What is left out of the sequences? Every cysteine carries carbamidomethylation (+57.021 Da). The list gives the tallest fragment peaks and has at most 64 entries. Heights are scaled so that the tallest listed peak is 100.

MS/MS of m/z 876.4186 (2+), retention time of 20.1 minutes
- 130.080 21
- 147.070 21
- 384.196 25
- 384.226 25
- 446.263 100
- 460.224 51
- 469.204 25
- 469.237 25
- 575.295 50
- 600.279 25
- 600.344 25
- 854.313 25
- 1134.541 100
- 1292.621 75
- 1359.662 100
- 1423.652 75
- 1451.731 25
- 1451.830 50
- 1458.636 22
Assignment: GTGLMSANNM[Oxidation]IAEGIEK, strong
PTMs: oxidation on M10
Elemental formula: C71H122N20O27S2
Monoisotopic mass: 1750.8230 Da
Matched intensity: 67%
Bonds covered: 5 of 16
Observed mass: 1750.823 Da
Stretches of unproven order: G1-L4, S6-A7, N8-A12, G14-K17
Peak identities:
ion	m/z
y4	446.26
b5	460.22
y5	575.30
b7-H2O	600.28
y10	1134.54
y12	1292.62
y13-CH4SO	1359.66
y13	1423.65

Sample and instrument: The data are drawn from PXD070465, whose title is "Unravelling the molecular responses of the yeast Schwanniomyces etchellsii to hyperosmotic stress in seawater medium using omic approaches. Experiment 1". Experimental condition: organism: Schwanniomyces etchellsii; strain: CECT 11406; material: yeast cells. Digested with trypsin. Source instrument: TripleTOF 6600+.